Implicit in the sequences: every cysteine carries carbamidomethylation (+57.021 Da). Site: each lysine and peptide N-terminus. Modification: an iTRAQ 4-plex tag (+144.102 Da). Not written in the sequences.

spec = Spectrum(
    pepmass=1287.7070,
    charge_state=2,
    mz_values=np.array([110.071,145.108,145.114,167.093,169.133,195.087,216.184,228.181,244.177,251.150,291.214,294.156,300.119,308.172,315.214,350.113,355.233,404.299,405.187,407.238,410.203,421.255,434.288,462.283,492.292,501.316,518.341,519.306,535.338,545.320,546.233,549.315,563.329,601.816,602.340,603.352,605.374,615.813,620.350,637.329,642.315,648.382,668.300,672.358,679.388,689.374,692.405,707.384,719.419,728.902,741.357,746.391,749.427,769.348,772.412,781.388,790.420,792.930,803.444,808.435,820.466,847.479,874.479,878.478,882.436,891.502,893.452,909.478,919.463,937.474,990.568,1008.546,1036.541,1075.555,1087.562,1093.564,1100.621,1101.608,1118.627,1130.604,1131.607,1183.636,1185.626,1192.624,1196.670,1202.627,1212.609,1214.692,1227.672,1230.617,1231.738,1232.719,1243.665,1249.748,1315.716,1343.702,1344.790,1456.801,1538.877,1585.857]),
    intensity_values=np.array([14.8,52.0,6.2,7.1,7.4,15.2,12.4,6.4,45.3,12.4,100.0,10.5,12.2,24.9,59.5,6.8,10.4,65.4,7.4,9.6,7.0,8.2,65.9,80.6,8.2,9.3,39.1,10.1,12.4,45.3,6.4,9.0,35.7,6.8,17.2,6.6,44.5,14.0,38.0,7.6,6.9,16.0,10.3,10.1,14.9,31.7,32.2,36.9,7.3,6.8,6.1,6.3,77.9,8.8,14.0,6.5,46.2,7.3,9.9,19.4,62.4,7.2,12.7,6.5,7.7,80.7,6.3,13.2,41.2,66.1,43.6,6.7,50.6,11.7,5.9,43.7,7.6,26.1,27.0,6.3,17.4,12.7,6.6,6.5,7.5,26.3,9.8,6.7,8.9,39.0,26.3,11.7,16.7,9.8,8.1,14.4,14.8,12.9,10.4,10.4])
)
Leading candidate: VAFTGSTEVGHLIQVAAGSSNLK
Probability: 0.99
Lower-ranked matches: none found
PTMs: only the fixed ones
Calculated mass: 2573.4057 Da
Mass error: -2.4 ppm
Intensity explained: 84%
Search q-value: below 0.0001
From protein: Aldehyde dehydrogenase, mitochondrial (Aldh2, P47738)
Protein positions: 260-282
Organism: Mus musculus
Stretches of unproven order: none
Ions assigned: 291.214 is y1 | 404.299 is y2 | 518.341 is y3 | 605.374 is y4 | 692.405 is y5 | 749.427 is y6 | 820.466 is y7 | 891.502 is y8 | 990.568 is y9 | 1118.627 is y10 | 1344.790 is y12 | 1538.877 is y14 | 1130.604 is y21²⁺ | 244.177 is b1 | 315.214 is b2 | 462.283 is b3 | 563.329 is b4 | 620.350 is b5 | 707.384 is b6 | 808.435 is b7 | 937.474 is b8 | 1036.541 is b9 | 1093.564 is b10 | 1230.617 is b11 | 615.813 is b11²⁺ | 1343.702 is b12 | 672.358 is b12²⁺ | 1456.801 is b13 | 728.902 is b13²⁺ | 792.930 is b14²⁺ | 501.316 is y3-NH3 | 803.444 is y7-NH3 | 874.479 is y8-NH3 | 1100.621 is y10-H2O | 1101.608 is y10-NH3 | 1214.692 is y11-NH3 | 545.320 is b4-H2O | 602.340 is b5-H2O | 689.374 is b6-H2O | 790.420 is b7-H2O | 919.463 is b8-H2O | 1075.555 is b10-H2O | 1212.609 is b11-H2O | 216.184 is a1 | 434.288 is a3 | 535.338 is a4 | 679.388 is a6 | 909.478 is a8 | 1008.546 is a9 | 1202.627 is a11 | 1315.716 is a12 | 167.093 is internal GH-CO | 195.087 is internal GH | 251.150 is internal HL | 294.156 is internal VGH | 308.172 is internal GHL | 355.233 is internal LIQ | 407.238 is internal VGHL | 421.255 is internal GHLI | 492.292 is internal HLIQ | 110.071 is immonium H | 145.108 is intact tag

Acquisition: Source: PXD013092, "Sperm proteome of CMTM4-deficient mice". Species sampled: Mus musculus. Sample details: material: sperm; itraq mix: Cmtm4 knockout and wild type. The peptides come from proteins digested with trypsin. Spectrometer: Q Exactive.